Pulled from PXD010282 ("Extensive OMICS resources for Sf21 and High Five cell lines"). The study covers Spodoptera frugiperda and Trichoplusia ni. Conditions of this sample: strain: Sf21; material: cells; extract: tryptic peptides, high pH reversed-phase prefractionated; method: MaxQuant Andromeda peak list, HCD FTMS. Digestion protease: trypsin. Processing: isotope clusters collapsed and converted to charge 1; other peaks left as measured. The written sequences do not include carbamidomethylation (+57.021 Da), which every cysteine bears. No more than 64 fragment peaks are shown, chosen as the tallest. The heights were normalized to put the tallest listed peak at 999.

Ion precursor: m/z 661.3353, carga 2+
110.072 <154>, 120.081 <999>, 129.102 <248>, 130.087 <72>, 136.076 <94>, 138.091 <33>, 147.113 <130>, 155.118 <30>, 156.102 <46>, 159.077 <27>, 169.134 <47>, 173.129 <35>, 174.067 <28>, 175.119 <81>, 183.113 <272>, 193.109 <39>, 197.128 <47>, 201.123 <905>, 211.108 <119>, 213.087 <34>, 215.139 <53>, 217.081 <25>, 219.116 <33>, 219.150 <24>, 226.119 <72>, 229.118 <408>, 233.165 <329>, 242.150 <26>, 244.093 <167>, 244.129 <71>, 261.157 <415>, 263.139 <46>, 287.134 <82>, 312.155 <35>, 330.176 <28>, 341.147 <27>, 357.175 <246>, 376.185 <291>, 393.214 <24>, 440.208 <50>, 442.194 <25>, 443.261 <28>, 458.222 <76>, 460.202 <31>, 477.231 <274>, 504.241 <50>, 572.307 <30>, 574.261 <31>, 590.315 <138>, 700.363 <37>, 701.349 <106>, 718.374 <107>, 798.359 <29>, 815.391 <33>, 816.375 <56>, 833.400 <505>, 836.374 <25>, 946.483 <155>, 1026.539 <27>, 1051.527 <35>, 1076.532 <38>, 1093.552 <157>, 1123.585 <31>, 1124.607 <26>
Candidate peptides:
- EVFIDQLTDNK - very high, 99%
Modified residues: none
Calculated monoisotopic mass: 1320.6561 Da
Error: -0.1 ppm
Backbone bonds with an ion: 9 of 10
Observed mass: 1320.656 Da
Order taken from the database: E1-V2
Assigned peaks:
- F immonium, 120.081
- a2, 201.123
- y7, 833.400
- y2, 261.157
- b2, 229.118
- b3, 376.185
- y4, 477.231
- y1-H2O, 129.102
- internal IDQ, 357.175
- internal DQ, 244.093
- y9, 1093.552
- b8, 946.483
- y5, 590.315
- y1, 147.113
- b2-H2O, 211.108
- y6, 718.374
- y6-NH3, 701.349
- internal DQLT, 458.222
- y1-NH3, 130.087
- y2-NH3, 244.129
- y7-NH3, 816.375
- internal LT, 215.139
- internal LT-H2O, 197.128
- y9-NH3, 1076.532
- y6-H2O, 700.363
- y7-H2O, 815.391
- y4-NH3, 460.202
- y5-H2O, 572.307
- internal QL, 242.150
- internal TD, 217.081